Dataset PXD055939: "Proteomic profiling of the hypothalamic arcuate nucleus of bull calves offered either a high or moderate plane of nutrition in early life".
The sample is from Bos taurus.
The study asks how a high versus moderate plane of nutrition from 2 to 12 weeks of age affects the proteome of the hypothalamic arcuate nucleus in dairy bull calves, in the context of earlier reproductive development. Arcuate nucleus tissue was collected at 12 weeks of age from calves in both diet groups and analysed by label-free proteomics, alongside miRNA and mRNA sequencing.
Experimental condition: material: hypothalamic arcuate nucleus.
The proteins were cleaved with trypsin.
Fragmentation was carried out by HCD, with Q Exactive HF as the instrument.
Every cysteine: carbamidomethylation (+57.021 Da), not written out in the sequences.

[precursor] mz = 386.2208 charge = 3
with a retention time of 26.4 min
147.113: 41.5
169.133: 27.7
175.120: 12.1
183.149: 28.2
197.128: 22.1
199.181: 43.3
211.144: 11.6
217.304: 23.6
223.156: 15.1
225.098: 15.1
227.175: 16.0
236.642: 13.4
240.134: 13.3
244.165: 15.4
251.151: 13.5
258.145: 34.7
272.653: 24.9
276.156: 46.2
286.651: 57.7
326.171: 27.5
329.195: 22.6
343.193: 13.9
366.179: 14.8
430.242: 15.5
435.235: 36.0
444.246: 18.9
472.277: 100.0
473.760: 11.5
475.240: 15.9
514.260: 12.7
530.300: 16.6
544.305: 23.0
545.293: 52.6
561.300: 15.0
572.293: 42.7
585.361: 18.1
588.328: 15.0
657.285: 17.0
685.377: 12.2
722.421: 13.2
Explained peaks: 147.113 y1 +K, 276.156 y2 +E, 472.277 y4 +PV, 236.642 y4²⁺, 585.361 y5 +I, 722.421 y6 +H, 430.242 y7²⁺ +H, 473.760 y8²⁺ +S, 530.300 y9²⁺ +L, 211.144 b2 +PL, 435.235 b4 +SH, 572.293 b5 +H, 286.651 b5²⁺, 685.377 b6 +I, 343.193 b6²⁺, 258.145 y2-H2O, 183.149 a2, 169.133 int PV-CO, 197.128 int PV, 223.156 int HI-CO, 225.098 int SH, 251.151 int HI, 326.171 int PVE, 475.240 int LSHH
Possible peptides:
1. PLSHHIPVEK, probability 99%
Modifications: none
Formula: C53H85N15O14
Monoisotopic mass: 1155.6400 Da
Precursor mass error: +0.5 ppm
Share of listed intensity explained: 66%
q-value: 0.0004
Observed mass: 1155.641 Da
Order not shown by the fragments: P7-V8